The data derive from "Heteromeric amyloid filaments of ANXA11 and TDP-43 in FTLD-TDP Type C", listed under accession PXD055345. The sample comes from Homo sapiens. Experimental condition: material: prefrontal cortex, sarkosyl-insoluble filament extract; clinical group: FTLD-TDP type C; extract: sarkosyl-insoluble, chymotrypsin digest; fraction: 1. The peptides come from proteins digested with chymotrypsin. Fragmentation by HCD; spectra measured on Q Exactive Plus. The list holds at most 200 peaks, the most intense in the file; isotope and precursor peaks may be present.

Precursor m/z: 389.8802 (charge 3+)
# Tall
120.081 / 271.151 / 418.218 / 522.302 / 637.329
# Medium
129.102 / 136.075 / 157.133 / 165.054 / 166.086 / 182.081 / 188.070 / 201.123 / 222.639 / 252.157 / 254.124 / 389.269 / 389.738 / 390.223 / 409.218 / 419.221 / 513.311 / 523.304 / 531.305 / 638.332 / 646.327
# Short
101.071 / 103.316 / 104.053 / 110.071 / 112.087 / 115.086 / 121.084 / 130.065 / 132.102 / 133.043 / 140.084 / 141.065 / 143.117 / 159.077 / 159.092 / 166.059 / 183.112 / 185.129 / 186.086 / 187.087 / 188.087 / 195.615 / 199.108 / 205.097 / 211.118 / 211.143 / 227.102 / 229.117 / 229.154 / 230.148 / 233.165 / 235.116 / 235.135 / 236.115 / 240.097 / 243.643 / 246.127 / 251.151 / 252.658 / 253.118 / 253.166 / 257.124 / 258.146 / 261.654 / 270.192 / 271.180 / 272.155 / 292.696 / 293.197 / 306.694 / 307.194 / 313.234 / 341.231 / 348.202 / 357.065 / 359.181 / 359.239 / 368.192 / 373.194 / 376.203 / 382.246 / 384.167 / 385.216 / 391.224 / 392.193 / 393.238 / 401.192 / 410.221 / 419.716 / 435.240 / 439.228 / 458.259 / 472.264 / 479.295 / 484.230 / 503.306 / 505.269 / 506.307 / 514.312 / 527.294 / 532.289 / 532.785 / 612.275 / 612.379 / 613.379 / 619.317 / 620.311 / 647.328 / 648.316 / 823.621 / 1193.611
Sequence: NRFIDIRAY (prob. 99%)
Modified residues: none
Chemical formula: C53H82N16O14
Theoretical neutral mass: 1166.6196 Da
Share of listed intensity explained: 60%
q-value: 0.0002
Protein match: WASH complex subunit 4 (WASHC4, Q2M389)
Residues: 720-728
Precursor neutral mass: 1166.619 Da
Identified fragments:
- 182.081: y1
- 253.118: y2
- 409.218: y3
- 522.302: y4
- 261.654: y4++
- 637.329: y5
- 527.294: y8++
- 271.151: b2
- 418.218: b3
- 531.305: b4
- 646.327: b5
- 458.259: b7++
- 392.193: y3-NH3
- 619.317: y5-H2O
- 254.124: b2-NH3
- 401.192: b3-NH3
- 503.306: a4
- 201.123: internal ID-CO
- 229.117: internal ID
- 270.192: internal IR
- 341.231: internal IRA
- 385.216: internal DIR
- 532.289: internal RFID
- 112.087: R-NH3 immonium
- 120.081: F immonium
- 136.075: Y immonium
- 121.084: F immonium isotope
- 272.155: b2 isotope
- 410.221: y3 isotope
- 419.221: b3 isotope
- 523.304: y4 isotope
- 638.332: y5 isotope
- 647.328: b5 isotope